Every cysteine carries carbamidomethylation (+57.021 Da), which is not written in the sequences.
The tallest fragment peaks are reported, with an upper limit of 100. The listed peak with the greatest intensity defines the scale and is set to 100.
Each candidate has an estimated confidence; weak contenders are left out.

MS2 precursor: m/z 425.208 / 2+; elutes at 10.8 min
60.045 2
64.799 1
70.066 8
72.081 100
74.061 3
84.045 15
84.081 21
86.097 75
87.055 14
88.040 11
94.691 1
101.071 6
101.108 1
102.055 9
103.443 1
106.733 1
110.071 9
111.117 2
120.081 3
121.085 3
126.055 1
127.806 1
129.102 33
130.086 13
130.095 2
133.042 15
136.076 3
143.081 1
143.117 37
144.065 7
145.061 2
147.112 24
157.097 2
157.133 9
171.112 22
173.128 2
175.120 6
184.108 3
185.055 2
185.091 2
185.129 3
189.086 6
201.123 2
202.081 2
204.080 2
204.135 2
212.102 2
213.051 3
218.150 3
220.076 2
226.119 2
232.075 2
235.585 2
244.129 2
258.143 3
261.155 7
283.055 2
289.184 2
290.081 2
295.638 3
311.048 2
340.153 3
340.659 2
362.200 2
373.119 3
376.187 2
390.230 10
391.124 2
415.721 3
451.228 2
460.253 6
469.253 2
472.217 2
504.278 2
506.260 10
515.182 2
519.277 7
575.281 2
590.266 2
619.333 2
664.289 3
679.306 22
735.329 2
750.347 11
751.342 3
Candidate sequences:
1) VACETAAK [very high]
Chemical formula: C34H60N10O13S
Monoisotopic mass: 848.4062 Da
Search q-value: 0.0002
Neutral mass: 848.401 Da
Fragment assignments: Imm-V at 72.081; Imm-T at 74.061; Imm-E-18 at 84.045; Imm-K-17 at 84.081; Imm-K at 101.108; Imm-E at 102.055; y1-18 at 129.102; y1-17 at 130.086; Imm-C(cam) at 133.042; a2 at 143.117; y1 at 147.112; b2 at 171.112; y2-17 at 201.123; y2 at 218.150; internal TAA-18 at 226.119; internal TAA at 244.129; y3 at 289.184; y6^2 at 340.153; internal CET-18 at 373.119; y4 at 390.230; internal CET at 391.124; y5 at 519.277; y6 at 679.306; y7 at 750.347

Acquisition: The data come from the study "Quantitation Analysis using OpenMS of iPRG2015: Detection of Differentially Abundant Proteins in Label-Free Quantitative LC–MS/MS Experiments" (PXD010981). Organism(s): Saccharomyces cerevisiae. Sample details: strain: S288c (ATCC 204508); material: tryptic digest of whole cells with spiked-in protein digests; spike-in mixture: sample 1. Cleavage enzyme: trypsin. The peptide ions were fragmented by HCD; the mass spectrometer was Q Exactive.